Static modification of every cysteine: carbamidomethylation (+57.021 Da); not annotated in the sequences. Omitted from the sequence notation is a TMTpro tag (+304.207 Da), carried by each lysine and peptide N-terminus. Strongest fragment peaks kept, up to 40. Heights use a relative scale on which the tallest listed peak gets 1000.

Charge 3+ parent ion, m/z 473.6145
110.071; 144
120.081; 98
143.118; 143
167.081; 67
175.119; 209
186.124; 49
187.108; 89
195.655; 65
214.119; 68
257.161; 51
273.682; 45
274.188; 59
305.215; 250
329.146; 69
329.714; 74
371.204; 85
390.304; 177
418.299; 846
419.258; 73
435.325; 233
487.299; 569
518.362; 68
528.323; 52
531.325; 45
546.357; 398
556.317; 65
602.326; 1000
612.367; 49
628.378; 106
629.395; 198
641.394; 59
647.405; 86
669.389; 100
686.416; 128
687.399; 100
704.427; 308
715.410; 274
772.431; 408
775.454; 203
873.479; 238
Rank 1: LQTGLDVNVR
Chance of being right: 99%
Modified residues: only the fixed ones; Theoretical neutral mass: 1417.8214 Da; Precursor mass error: +0.2 ppm; Backbone bonds with an ion: 8 of 9; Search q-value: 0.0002; Protein match: Ubiquitin carboxyl-terminal hydrolase (Mindy2, A0ABK0M6W4); Residues: 309-318; Taxon: Rattus norvegicus
Assignments:
mz,ion
602.33,y5+
418.30,b1+
487.30,y4+
772.43,y7+
546.36,b2+
704.43,b4+
715.41,y6+
305.22,cleaved tag
873.48,y8+
175.12,y1+
629.40,b3-H2O+
390.30,a1+
686.42,b4-H2O+
687.40,b4-NH3+
647.41,b3+
371.20,y3-NH3+
329.15,int(DVN)
518.36,a2+
214.12,int(VN)
274.19,y2+
257.16,y2-NH3+
186.12,int(VN-CO)

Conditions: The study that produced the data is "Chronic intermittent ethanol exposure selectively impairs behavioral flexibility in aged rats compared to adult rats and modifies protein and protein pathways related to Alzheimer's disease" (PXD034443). organism=Rattus norvegicus. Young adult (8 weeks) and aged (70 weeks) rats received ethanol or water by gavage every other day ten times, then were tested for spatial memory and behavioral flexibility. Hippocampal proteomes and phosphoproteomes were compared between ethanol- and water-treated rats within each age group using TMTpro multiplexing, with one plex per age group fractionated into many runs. Experimental condition: material: hippocampus; time: aged (70 weeks old at start); tmt mix: ethanol gavage and water gavage rats; fraction: 4. The digestion used trypsin. The instrument was Q Exactive HF.